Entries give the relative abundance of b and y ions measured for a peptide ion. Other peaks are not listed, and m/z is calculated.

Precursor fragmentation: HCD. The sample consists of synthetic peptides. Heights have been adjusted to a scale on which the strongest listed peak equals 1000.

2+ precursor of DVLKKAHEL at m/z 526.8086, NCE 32
132.102 60 [y1]
215.103 800 [b2]
261.145 70 [y2]
328.187 90 [b3]
363.219 250 [y6++]
396.740 260 [b7++]
398.203 420 [y3]
419.761 720 [y7++]
461.261 670 [b8++]
584.377 60 [b5]
597.336 740 [y5]
655.414 90 [b6]
725.430 1000 [y6]
792.473 260 [b7]
838.515 740 [y7]

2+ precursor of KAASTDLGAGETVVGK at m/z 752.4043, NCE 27
147.113 333 [y1]
200.139 205 [b2]
204.134 1000 [y2]
271.176 192 [b3]
303.203 974 [y3]
358.208 141 [b4]
402.271 154 [y4]
459.256 141 [b5]
501.249 115 [b11++]
503.319 256 [y5]
551.772 231 [b12++]
574.283 615 [b6]
601.307 90 [b13++]
632.361 51 [y6]
650.841 38 [b14++]
652.838 51 [y14++]
679.352 51 [b15++]
687.367 423 [b7]
688.357 244 [y15++]
689.383 282 [y7]
744.389 551 [b8]
760.420 205 [y8]
815.426 308 [b9]
817.441 923 [y9]
872.447 51 [b10]
930.525 551 [y10]
1001.490 244 [b11]
1045.552 346 [y11]
1102.537 295 [b12]
1146.600 321 [y12]
1201.606 731 [b13]
1233.632 410 [y13]
1300.674 756 [b14]
1304.669 590 [y14]
1357.696 244 [b15]
1375.706 564 [y15]

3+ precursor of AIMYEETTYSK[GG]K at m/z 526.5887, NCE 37
147.113 240 [y1]
185.128 540 [b2]
316.169 110 [b3]
320.177 30 [y4++]
389.251 460 [y2]
476.283 1000 [y3]
479.232 30 [b4]
639.346 710 [y4]
740.394 410 [y5]
841.441 380 [y6]
970.484 290 [y7]
1099.527 260 [y8]
1262.590 90 [y9]